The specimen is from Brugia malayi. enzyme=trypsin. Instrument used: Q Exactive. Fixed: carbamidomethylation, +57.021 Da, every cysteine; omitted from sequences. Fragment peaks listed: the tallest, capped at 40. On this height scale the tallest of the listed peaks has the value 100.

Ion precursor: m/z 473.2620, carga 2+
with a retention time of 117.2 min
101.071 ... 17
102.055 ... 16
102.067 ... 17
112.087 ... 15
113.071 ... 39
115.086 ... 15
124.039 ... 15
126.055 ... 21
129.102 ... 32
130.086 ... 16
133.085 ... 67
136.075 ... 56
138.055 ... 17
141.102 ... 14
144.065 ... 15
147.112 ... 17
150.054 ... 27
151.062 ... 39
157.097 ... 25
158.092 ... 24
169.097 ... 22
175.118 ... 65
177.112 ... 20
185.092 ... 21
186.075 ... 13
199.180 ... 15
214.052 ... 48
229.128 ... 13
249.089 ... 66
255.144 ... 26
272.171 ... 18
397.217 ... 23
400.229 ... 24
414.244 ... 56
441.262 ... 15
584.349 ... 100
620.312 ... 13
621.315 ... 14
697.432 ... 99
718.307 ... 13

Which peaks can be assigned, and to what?
175.118 (y1 +R), 414.244 (y4 +PAA), 584.349 (y6 +GL), 697.432 (y7 +I), 249.089 (b2 +TM[Oxidation]), 158.092 (y1-NH3), 229.128 (y2-NH3), 397.217 (y4-NH3), 185.092 (b2-CH4SO), 441.262 (p-CH4SO²⁺), 112.087 (R-NH3 immonium)

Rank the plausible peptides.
{"TM[Oxidation]IGLPAAR": "high"}

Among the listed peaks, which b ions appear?
b2.

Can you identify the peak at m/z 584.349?
The ion y6 accounts for m/z 584.349: the last 6 residues (GLPAAR), charge 1+.